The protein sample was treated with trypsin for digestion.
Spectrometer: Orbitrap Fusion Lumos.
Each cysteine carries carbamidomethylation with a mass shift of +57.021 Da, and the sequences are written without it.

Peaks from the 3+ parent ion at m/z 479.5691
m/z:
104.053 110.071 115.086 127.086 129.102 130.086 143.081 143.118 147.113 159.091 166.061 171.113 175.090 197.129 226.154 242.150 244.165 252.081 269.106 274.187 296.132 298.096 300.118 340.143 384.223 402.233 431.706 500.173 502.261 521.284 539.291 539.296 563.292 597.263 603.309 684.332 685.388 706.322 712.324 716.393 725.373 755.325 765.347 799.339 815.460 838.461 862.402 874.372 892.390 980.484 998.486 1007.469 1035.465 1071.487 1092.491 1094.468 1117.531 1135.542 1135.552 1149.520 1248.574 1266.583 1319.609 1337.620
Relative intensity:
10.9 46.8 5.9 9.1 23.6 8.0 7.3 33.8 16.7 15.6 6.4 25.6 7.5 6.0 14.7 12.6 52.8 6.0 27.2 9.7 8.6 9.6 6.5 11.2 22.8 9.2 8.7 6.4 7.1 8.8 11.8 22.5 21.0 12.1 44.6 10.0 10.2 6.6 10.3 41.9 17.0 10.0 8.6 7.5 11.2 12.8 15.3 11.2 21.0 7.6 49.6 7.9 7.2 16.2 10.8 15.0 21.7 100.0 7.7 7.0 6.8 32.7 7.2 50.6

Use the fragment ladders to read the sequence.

With m/z 479.5691 and charge 3+, the precursor has a neutral mass of 1435.685 Da.

y series | from C-terminus | start H2O + H+ (19.018):
y1 147.113: +128.095 = K
y2 244.165: +97.052 = P
y4 402.233: +158.068 = a gap that may be A + S, or G + T (this step gives no order)
y5 539.291: +137.058 = H
y6 725.373: +186.082 = W
y7 838.461: +113.088 = L/I
y8 998.486: +160.025 = C(+57.02)
y9 1135.542: +137.056 = H
y10 1266.583: +131.041 = M
y11 1337.620: +71.037 = A
Delta (MH+ - last y): 99.07 = V

b series, reading in from the N-terminus, initial value a proton (1.007):
b2 171.113: +170.106 = a gap that may be A + V, or G + L/I (this step gives no order)
b? 712.324: +541.211 = an unassigned stretch
b? 1035.465: +323.141 = a gap that may be H + W (this step gives no order)
b? 1092.491: +57.026 = G
Subtract the last b ion from the whole peptide (MH+, less water): 326.19 = an unassigned stretch

Across the two ladders, b 1092.491 to the complement of y 244.165: 101.04 = T

Calculated mass 1435.685 Da; matched peptide VAMHCLWHGTPK. The mass differences alone cannot distinguish L from I.

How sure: 99%
Annotated peaks: Imm-M at 104.053, Imm-H at 110.071, y1-H2O at 129.102, y1-NH3 at 130.086, a2 at 143.118, y1 at 147.113, Imm-W at 159.091, b2 at 171.113, y2-H2O at 226.154, y2 at 244.165, int. MH at 269.106, int. HC at 298.096, int. AMH at 340.143, y4-H2O at 384.223, y4 at 402.233, int. AMHC at 500.173, y5-H2O at 521.284, y5 at 539.291, b10++ at 597.263, a6 at 684.332, b6 at 712.324, y6 at 725.373, y7 at 838.461, y8-H2O at 980.484, y8 at 998.486, a8 at 1007.469, b8 at 1035.465, b9 at 1092.491, y9-H2O at 1117.531, y9 at 1135.542, y10-H2O at 1248.574, y10 at 1266.583, y11-H2O at 1319.609, y11 at 1337.620